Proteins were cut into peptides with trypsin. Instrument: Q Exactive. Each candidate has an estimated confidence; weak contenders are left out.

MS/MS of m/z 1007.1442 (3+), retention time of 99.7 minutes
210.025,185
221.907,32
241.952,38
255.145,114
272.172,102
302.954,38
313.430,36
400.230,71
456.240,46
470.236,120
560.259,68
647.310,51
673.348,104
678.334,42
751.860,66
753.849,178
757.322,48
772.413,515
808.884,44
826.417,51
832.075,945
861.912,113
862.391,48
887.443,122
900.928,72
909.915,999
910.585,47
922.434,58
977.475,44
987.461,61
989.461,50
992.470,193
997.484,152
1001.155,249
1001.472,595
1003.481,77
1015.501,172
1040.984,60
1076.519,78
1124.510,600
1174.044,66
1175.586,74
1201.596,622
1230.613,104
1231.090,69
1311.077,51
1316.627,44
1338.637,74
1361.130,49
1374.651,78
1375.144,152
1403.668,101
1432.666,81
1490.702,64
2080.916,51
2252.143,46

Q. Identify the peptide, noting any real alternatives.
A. [Gln->pyro-Glu]-QPTTDTRRPGVYSSSSDSVQDVLC[Carbamidomethyl]QPR
Certainty: 0.99

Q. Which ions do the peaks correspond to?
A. 909.915 is b17++; 1201.596 is y10+; 1124.510 is b21++; 1001.472 is precursor-NH3+++; 772.413 is y6+; 1001.155 is precursor-H2O+++; 992.470 is y18++; 1015.501 is y8+; 1375.144 is b25++ isotope; 997.484 is y8-H2O+; 887.443 is y7+; 470.236 is b8++; 255.145 is y2-NH3+; 673.348 is y5+; 272.172 is y2+; 1403.668 is y12+; 1076.519 is b10-NH3+; 1374.651 is b25++; 1338.637 is b12-NH3+; 1175.586 is b11-NH3+; 400.230 is y3+; 560.259 is y4+; 1174.044 is b22++; 1490.702 is y13+; 1040.984 is y19++; 922.434 is b8-NH3+; 1316.627 is y11+; 808.884 is b15++; 678.334 is b12++

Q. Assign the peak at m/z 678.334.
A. Ion: b12++. m/z: 678.334. Corresponds to the first 12 residues (QPTTDTRRPGVY), charge 2+.

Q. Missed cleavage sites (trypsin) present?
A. The number of missed sites is 1: after R7.